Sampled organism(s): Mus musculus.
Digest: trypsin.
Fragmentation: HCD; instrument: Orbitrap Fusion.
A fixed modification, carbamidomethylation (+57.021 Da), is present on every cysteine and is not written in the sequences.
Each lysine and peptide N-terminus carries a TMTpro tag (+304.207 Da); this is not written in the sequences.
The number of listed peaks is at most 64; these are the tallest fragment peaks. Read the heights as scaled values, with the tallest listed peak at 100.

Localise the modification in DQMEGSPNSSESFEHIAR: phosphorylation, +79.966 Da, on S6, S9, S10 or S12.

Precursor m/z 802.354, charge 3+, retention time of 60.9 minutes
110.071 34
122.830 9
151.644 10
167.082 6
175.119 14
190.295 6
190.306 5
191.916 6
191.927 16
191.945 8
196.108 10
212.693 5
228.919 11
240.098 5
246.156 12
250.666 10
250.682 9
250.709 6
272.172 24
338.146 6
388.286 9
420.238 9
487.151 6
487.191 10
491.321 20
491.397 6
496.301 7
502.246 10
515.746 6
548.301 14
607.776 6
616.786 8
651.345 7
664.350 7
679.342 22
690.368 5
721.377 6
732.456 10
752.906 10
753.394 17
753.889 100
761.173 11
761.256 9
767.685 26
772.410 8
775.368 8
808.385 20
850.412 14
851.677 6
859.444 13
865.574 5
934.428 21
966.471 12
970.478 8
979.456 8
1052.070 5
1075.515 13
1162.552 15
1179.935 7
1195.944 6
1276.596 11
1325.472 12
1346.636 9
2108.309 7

S6 carries the modification: DQMEGS[+79.9663]PNSSESFEHIAR. Modification at S6 explains y10+ at 1162.552 and y11+ at 1276.596; modification at S9 does not. Compatible with y9+ at 1075.515, y10+ at 1162.552 and y11+ at 1276.596: S6. Not compatible: S10. Compatible with y7+ at 859.444, y9+ at 1075.515 and y10+ at 1162.552: S6. Not compatible: S12.

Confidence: 0.99
Fragment annotation:
* 110.071 = immonium H
* 175.119 = y1+
* 246.156 = y2+
* 420.238 = b1+
* 496.301 = y4+
* 548.301 = b2+
* 651.345 = a3+
* 679.342 = b3+
* 772.410 = y6+
* 808.385 = b4+
* 859.444 = y7+
* 934.428 = b6-H3PO4+
* 970.478 = y8-H2O+
* 1075.515 = y9+
* 1162.552 = y10+
* 1276.596 = y11+